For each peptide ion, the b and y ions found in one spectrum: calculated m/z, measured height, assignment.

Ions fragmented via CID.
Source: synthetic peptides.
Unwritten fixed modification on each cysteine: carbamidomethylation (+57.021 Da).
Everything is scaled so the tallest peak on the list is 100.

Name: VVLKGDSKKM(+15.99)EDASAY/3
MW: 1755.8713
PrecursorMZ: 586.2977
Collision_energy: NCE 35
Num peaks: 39
182.08 7 y1
199.14 2 b2
220.67 1 b4 2+
249.18 1 b5 2+
253.12 3 y2
312.23 1 b3
340.15 1 y3
350.21 1 b7 2+
411.19 1 y4
414.25 1 b8 2+
440.32 1 b4
465.70 1 y8 2+
478.30 1 b9 2+
497.34 1 b5
526.21 9 y5
529.74 1 y9 2+
551.82 1 b10 2+
573.26 18 y10 2+
612.37 12 b6
616.34 2 b11 2+
630.77 1 y11 2+
655.26 1 y6
659.28 3 y12 2+
673.85 4 b12 2+
699.40 1 b7
709.37 4 b13 2+
723.33 2 y13 2+
752.89 23 b14 2+
779.87 22 y14 2+
788.41 100 b15 2+
802.29 1 y7
827.50 1 b8
829.41 1 y15 2+
930.39 1 y8
955.59 1 b9
1102.63 1 b10
1145.51 1 y10
1231.67 1 b11
1317.56 1 y12

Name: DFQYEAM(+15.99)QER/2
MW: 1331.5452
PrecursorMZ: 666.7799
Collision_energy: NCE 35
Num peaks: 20
263.10 13 b2
304.16 13 y2
390.17 1 y6 2+
391.16 34 b3
432.22 26 y3
471.70 1 y7 2+
535.73 64 y8 2+
554.22 34 b4
579.26 38 y4
609.27 6 y9 2+
650.29 79 y5
683.27 29 b5
754.30 25 b6
779.34 68 y6
901.34 17 b7
942.40 100 y7
1029.40 12 b8
1070.46 8 y8
1158.44 20 b9
1217.53 1 y9

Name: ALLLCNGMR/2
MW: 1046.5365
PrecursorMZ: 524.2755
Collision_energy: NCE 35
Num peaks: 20
175.12 18 y1
185.13 21 b2
239.12 2 y4 2+
298.21 39 b3
306.16 5 y2
319.13 3 y5 2+
363.18 6 y3
375.67 12 y6 2+
411.30 52 b4
432.21 100 y7 2+
477.22 18 y4
488.76 20 y8 2+
571.33 12 b5
637.25 71 y5
685.37 13 b6
742.39 6 b7
750.34 69 y6
863.42 49 y7
873.43 12 b8
976.51 1 y8

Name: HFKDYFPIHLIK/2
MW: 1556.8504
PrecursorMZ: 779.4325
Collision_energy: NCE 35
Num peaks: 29
260.20 4 y2
285.13 26 b2
373.28 5 y3
413.23 5 b3
434.28 1 y7 2+
468.22 3 b7 2+
510.34 17 y4
524.77 6 b8 2+
528.26 12 b4
573.32 45 y9 2+
593.30 20 b9 2+
623.42 10 y5
637.37 15 y10 2+
649.84 40 b10 2+
691.32 17 b5
706.38 100 b11 2+
710.90 14 y11 2+
720.48 29 y6
838.39 24 b6
867.55 21 y7
935.44 3 b7
1030.61 25 y8
1048.53 23 b8
1145.64 24 y9
1185.58 10 b9
1273.73 38 y10
1298.67 14 b10
1411.75 5 b11
1420.80 2 y11

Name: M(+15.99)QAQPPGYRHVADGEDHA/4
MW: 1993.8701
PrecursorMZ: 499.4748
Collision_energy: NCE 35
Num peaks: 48
227.11 4 y2
236.10 1 y4 2+
276.10 17 b2
317.47 1 y9 3+
342.14 5 y3
347.14 7 b3
357.64 2 y7 2+
369.50 1 y10 3+
394.85 7 b10 3+
407.17 9 y8 2+
423.86 1 y11 3+
427.88 27 b11 3+
442.87 5 y12 3+
451.56 34 b12 3+
471.18 11 y4
475.20 31 b4
475.22 31 y13 3+
489.90 28 b13 3+
507.57 100 y14 3+
508.91 3 b14 3+
523.25 1 b9 2+
528.20 13 y5
550.25 7 y15 3+
551.92 8 b15 3+
553.75 4 y10 2+
572.25 3 b5
573.93 50 y16 3+
590.26 12 b16 3+
591.78 42 b10 2+
616.62 7 y17 3+
635.95 4 b17 3+
641.31 5 b11 2+
643.23 30 y6
663.79 17 y12 2+
669.30 1 b6
676.83 1 b12 2+
712.32 38 y13 2+
714.27 16 y7
726.32 1 b7
734.34 1 b13 2+
760.85 52 y14 2+
762.85 2 b14 2+
813.34 1 y8
827.38 1 b15 2+
860.40 1 y16 2+
889.39 1 b8
953.42 1 b17 2+
1326.58 1 y12

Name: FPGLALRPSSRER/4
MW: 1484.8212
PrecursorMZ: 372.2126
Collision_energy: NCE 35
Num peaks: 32
175.12 1 y1
183.10 1 y4 3+
212.11 1 y5 3+
244.46 1 y6 3+
245.13 2 b2
274.15 1 y4 2+
296.50 1 y7 3+
302.15 1 b3
317.67 1 y5 2+
357.87 1 y9 3+
366.19 1 y6 2+
378.23 1 b7 2+
394.90 1 b11 3+
395.57 1 y10 3+
414.57 46 y11 3+
437.91 1 b12 3+
444.24 1 y7 2+
446.92 100 y12 3+
460.26 1 y3
470.27 1 b9 2+
486.27 1 b5
500.79 1 y8 2+
513.79 1 b10 2+
536.30 1 y9 2+
547.29 1 y4
591.84 1 b11 2+
592.85 1 y10 2+
599.36 1 b6
621.36 1 y11 2+
634.33 1 y5
669.88 1 y12 2+
731.38 1 y6